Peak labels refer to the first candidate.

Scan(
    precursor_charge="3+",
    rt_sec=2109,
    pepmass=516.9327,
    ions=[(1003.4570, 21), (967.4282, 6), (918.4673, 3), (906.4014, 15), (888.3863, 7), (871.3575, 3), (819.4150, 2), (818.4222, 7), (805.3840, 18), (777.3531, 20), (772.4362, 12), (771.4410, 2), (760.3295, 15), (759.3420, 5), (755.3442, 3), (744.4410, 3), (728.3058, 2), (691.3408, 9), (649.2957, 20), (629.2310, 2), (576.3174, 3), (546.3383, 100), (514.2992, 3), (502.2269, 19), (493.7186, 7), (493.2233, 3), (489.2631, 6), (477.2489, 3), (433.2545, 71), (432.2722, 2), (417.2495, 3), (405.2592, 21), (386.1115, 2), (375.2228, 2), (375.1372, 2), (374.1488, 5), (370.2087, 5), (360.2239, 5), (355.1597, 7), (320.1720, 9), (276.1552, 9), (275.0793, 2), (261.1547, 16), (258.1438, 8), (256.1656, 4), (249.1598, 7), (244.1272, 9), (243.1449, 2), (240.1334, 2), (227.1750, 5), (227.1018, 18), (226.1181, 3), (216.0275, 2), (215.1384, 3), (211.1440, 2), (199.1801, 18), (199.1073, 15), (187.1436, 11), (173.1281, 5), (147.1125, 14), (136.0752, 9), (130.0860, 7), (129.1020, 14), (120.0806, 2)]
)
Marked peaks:
m/z 129.1020: y1-H2O
m/z 130.0860: y1-NH3
m/z 136.0752: imm. Y
m/z 147.1125: y1
m/z 199.1073: PE-CO internal
m/z 199.1801: LI-CO internal
m/z 211.1440: IP internal
m/z 227.1018: PE internal
m/z 227.1750: LI internal
m/z 258.1438: y2-H2O
m/z 275.0793: C(cam)N internal
m/z 276.1552: y2
m/z 320.1720: b2
m/z 355.1597: PEQ internal
m/z 374.1488: C(cam)NV internal
m/z 375.2228: y3
m/z 405.2592: a3
m/z 433.2545: b3
m/z 489.2631: y4
m/z 493.2233: y8-H2O 2+
m/z 493.7186: y8-NH3 2+
m/z 502.2269: y8 2+
m/z 546.3383: b4
m/z 629.2310: PEQC(cam)N internal
m/z 649.2957: y5
m/z 728.3058: PEQC(cam)NV internal
m/z 744.4410: a6
m/z 759.3420: y6-H2O
m/z 760.3295: y6-NH3
m/z 772.4362: b6
m/z 777.3531: y6
m/z 888.3863: y7-H2O
m/z 906.4014: y7
m/z 1003.4570: y8
ID: RYLIPEQC(cam)NVEK (confidence 99%)
Mods: carbamidomethylation on C8
Precursor mass error: -0.2 ppm
Share of listed intensity explained: 77%
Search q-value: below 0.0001
Species: Nasonia vitripennis
Stretches of unproven order: R1-Y2

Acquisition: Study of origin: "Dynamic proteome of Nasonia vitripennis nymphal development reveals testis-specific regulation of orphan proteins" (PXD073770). The sample material stems from Nasonia vitripennis. Proteins were cut into peptides with trypsin. Note that the instrument was Q Exactive HF.